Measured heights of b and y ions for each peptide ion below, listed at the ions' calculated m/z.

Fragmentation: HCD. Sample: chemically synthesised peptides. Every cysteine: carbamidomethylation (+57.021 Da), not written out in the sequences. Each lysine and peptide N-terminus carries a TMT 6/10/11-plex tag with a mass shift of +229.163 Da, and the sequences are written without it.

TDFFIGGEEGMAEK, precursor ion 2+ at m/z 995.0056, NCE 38
(331.218,15) (b1);
(376.276,41) (y1);
(446.245,100) (b2);
(505.318,20) (y2);
(576.355,19) (y3);
(593.313,46) (b3);
(707.396,6) (y4);
(740.382,55) (b4);
(764.417,20) (y5);
(853.466,21) (b5);
(893.460,10) (y6);
(910.487,8) (b6);
(967.509,6) (b7);
(1022.503,3) (y7);
(1079.524,8) (y8);
(1096.551,7) (b8);
(1136.546,26) (y9);
(1225.594,6) (b9);
(1249.630,9) (y10);
(1282.615,7) (b10);
(1396.698,4) (y11);
(1413.656,3) (b11);
(1484.693,2) (b12);
(1543.766,3) (y12);
(1613.735,1) (b13)

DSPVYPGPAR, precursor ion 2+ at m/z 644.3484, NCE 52
(175.119,81) (y1);
(246.156,3) (y2);
(343.209,10) (y3);
(345.197,100) (b1);
(400.230,8) (y4);
(432.229,93) (b2);
(497.283,40) (y5);
(529.282,24) (b3);
(628.350,51) (b4);
(660.346,6) (y6);
(759.415,3) (y7);
(791.414,13) (b5);
(856.468,6) (y8);
(943.500,14) (y9)

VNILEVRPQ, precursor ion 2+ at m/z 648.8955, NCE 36
(147.076,13) (y1);
(244.129,74) (y2);
(329.239,43) (b1);
(400.230,7) (y3);
(443.282,44) (b2);
(499.299,96) (y4);
(527.335,69) (b7++);
(556.366,53) (b3);
(575.861,11) (b8++);
(628.341,11) (y5);
(669.450,50) (b4);
(741.425,25) (y6);
(798.492,100) (b5);
(854.509,15) (y7);
(897.561,22) (b6);
(968.552,64) (y8);
(1053.662,2) (b7)

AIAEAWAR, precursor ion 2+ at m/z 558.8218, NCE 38
(175.119,76) (y1);
(246.156,7) (y2);
(301.207,37) (b1);
(414.291,23) (b2);
(432.235,5) (y3);
(485.328,19) (b3);
(503.272,42) (y4);
(614.371,67) (b4);
(632.315,7) (y5);
(685.408,100) (b5);
(703.352,17) (y6);
(816.436,24) (y7);
(871.488,19) (b6)

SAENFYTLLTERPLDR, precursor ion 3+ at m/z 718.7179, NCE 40
(175.119,100) (y1);
(250.645,1) (y4++);
(290.146,5) (y2);
(317.202,14) (b1);
(328.696,11) (y5++);
(388.239,15) (b2);
(393.217,1) (y6++);
(403.230,2) (y3);
(443.741,2) (y7++);
(500.283,39) (y4);
(517.282,30) (b3);
(556.825,3) (y9++);
(607.349,3) (y10++);
(631.325,88) (b4);
(656.384,2) (y5);
(688.880,3) (y11++);
(762.414,3) (y12++);
(778.393,64) (b5);
(819.436,6) (y13++);
(827.936,2) (b12++);
(883.957,2) (y14++);
(886.474,2) (y7);
(919.476,5) (y15++);
(933.004,2) (b14++);
(941.457,19) (b6);
(990.517,17) (b15++);
(1042.504,17) (b7);
(1155.588,5) (b8);
(1213.690,1) (y10);
(1268.672,2) (b9);
(1751.917,1) (b13)

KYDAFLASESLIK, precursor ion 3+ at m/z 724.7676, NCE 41
(294.218,3) (b1++);
(375.749,2) (b2++);
(376.276,54) (y1);
(433.263,100) (b3++);
(468.781,37) (b4++);
(489.360,31) (y2);
(542.316,53) (b5++);
(587.428,5) (b1);
(598.858,25) (b6++);
(602.444,10) (y3);
(634.376,15) (b7++);
(677.892,5) (b8++);
(689.476,17) (y4);
(742.414,4) (b9++);
(750.491,1) (b2);
(785.930,2) (b10++);
(818.518,5) (y5);
(865.518,15) (b3);
(905.551,10) (y6);
(936.555,8) (b4);
(976.588,9) (y7);
(1083.624,8) (b5);
(1089.672,2) (y8);
(1196.708,3) (b6);
(1267.745,2) (b7)

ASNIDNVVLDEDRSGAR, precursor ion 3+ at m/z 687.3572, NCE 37
(175.119,63) (y1);
(246.156,5) (y2);
(273.659,100) (y5++);
(301.207,24) (b1);
(303.178,8) (y3);
(331.172,35) (y6++);
(388.239,13) (b2);
(390.210,27) (y4);
(395.694,89) (y7++);
(453.207,5) (y8++);
(502.282,57) (b3);
(546.311,16) (y5);
(559.283,6) (y10++);
(608.818,5) (y11++);
(615.366,29) (b4);
(661.338,4) (y6);
(665.839,49) (y12++);
(723.353,3) (y13++);
(730.393,67) (b5);
(779.895,2) (y14++);
(790.380,9) (y7);
(836.916,3) (y15++);
(844.436,59) (b6);
(880.432,5) (y16++);
(905.407,3) (y8);
(907.958,3) (b15++);
(943.505,28) (b7);
(1042.573,8) (b8);
(1117.560,2) (y10);
(1155.657,2) (b9);
(1270.684,5) (b10);
(1514.754,2) (b12)

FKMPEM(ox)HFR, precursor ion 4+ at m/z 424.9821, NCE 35
(175.119,26) (y1);
(230.127,25) (y3++);
(303.644,4) (y4++);
(322.187,38) (y2);
(367.752,97) (b2++);
(377.239,4) (b1);
(416.692,1) (y6++);
(433.272,100) (b3++);
(459.246,30) (y3);
(481.799,2) (b4++);
(546.320,51) (b5++);
(606.282,2) (y4);
(619.838,3) (b6++)

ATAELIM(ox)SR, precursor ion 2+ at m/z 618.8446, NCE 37
(175.119,26) (y1);
(262.151,15) (y2);
(301.207,20) (b1);
(402.255,12) (b2);
(409.186,1) (y3);
(473.292,16) (b3);
(522.270,1) (y4);
(602.335,98) (b4);
(635.354,3) (y5);
(715.419,100) (b5);
(828.503,33) (b6);
(835.434,1) (y7);
(936.482,3) (y8);
(975.538,2) (b7);
(1062.570,2) (b8)

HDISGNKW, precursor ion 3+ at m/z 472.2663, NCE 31
(184.118,6) (b1++);
(205.097,10) (y1);
(241.632,32) (b2++);
(298.174,11) (b3++);
(341.690,14) (b4++);
(367.229,20) (b1);
(370.200,8) (b5++);
(427.222,4) (b6++);
(482.256,100) (b2);
(562.355,25) (y2);
(595.340,23) (b3);
(605.851,20) (b7++);
(676.398,13) (y3);
(682.372,10) (b4);
(733.419,24) (y4);
(739.394,12) (b5);
(820.451,34) (y5);
(853.437,3) (b6);
(933.536,2) (y6)

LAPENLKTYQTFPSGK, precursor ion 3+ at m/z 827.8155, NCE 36
(309.195,4) (y4++);
(343.254,52) (b1);
(376.276,10) (y1);
(414.291,58) (b2);
(433.297,14) (y2);
(520.329,10) (y3);
(612.889,21) (b7++);
(617.382,100) (y4);
(640.387,8) (b4);
(663.413,15) (b8++);
(744.945,14) (b9++);
(754.430,8) (b5);
(764.450,27) (y5);
(807.966,8) (y10++);
(808.974,28) (b10++);
(859.498,24) (b11++);
(864.508,5) (y11++);
(865.498,26) (y6);
(867.514,8) (b6);
(921.530,7) (y12++);
(933.032,16) (b12++);
(986.051,2) (y13++);
(993.557,12) (y7);
(1025.075,2) (b14++);
(1034.578,40) (y14++);
(1053.585,2) (b15++);
(1070.096,23) (y15++);
(1156.620,11) (y8);
(1224.772,2) (b7);
(1257.668,14) (y9);
(1325.819,1) (b8);
(1488.883,2) (b9);
(1614.926,2) (y10);
(1616.941,2) (b10);
(1865.057,2) (b12)

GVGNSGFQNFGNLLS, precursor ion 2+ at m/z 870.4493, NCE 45
(219.134,2) (y2);
(287.192,27) (b1);
(386.260,29) (b2);
(443.282,19) (b3);
(557.324,45) (b4);
(644.357,31) (b5);
(701.378,100) (b6);
(848.446,42) (b7);
(976.505,16) (b8);
(1090.548,11) (b9)

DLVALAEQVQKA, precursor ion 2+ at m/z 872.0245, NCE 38
(345.197,100) (b1);
(447.313,30) (y2);
(458.281,82) (b2);
(557.350,88) (b3);
(575.371,35) (y3);
(628.387,94) (b4);
(674.440,19) (y4);
(741.471,52) (b5);
(802.498,17) (y5);
(812.508,33) (b6);
(827.501,8) (b11++);
(931.541,19) (y6);
(941.551,29) (b7);
(1002.578,25) (y7);
(1069.609,23) (b8);
(1115.662,17) (y8);
(1168.677,12) (b9);
(1186.699,22) (y9);
(1285.768,9) (y10);
(1296.736,6) (b10);
(1398.852,4) (y11)